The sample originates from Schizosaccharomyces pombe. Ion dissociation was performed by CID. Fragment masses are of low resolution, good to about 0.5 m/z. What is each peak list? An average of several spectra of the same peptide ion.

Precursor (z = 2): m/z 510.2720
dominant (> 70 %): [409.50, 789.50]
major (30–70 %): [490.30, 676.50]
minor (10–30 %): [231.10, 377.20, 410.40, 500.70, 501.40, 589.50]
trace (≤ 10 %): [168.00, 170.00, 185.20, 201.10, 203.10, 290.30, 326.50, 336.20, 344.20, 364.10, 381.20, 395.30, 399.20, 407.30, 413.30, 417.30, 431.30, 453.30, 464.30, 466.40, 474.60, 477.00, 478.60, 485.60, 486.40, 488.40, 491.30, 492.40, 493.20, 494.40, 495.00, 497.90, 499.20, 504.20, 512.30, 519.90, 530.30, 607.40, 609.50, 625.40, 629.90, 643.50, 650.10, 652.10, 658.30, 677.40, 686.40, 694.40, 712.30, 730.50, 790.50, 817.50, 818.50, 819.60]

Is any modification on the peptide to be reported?
No, none.

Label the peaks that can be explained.
290.30: y2 +DR, 377.20: y3 +S, 490.30: y4 +L, 589.50: y5 +V, 676.50: y6 +S, 789.50: y7 +I, 395.30: y7++, 231.10: b2 +TE, 344.20: b3 +I, 431.30: b4 +S, 530.30: b5 +V, 643.50: b6 +L, 625.40: b6-H2O, 203.10: a2, 817.50: a8, 501.40: precursor-H2O++, 491.30: y4 iso1, 677.40: y6 iso1, 790.50: y7 iso1

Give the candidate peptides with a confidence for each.
TEISVLSDR
How sure: 99%
Could also be: none

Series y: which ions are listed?
y2, y3, y4, y5, y6 and y7.

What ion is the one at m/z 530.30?
The signal at m/z 530.30 corresponds to b5, namely the first 5 residues (TEISV), charge 1+.

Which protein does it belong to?
DNA-directed RNA polymerases I and III subunit RPAC1 (rpc40, O94616), residues 9 to 17.